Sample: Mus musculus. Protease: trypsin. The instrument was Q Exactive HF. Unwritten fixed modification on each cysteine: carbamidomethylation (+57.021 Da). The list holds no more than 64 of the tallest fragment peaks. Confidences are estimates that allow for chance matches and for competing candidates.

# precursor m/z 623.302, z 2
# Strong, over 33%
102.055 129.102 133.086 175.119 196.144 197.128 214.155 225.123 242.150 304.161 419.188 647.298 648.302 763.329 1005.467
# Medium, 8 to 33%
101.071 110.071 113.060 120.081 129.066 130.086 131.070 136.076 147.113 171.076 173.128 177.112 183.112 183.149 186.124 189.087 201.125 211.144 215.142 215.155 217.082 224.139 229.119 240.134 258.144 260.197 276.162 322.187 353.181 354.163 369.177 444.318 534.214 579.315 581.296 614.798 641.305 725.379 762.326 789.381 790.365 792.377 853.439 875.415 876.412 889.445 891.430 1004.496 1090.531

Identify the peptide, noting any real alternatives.
QLELDLN(+0.98)DER
Est. probability: 99%

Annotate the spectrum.
101.071 is a1, 102.055 is imm. E, 175.119 is y1, 214.155 is a2, 224.139 is b2-18, 225.123 is b2-17, 242.150 is b2, 304.161 is y2, 353.181 is b3-18, 354.163 is b3-17, 419.188 is y3, 534.214 is y4, 581.296 is b5-18, 647.298 is y5, 762.326 is y6, 875.415 is y7

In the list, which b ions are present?
b2.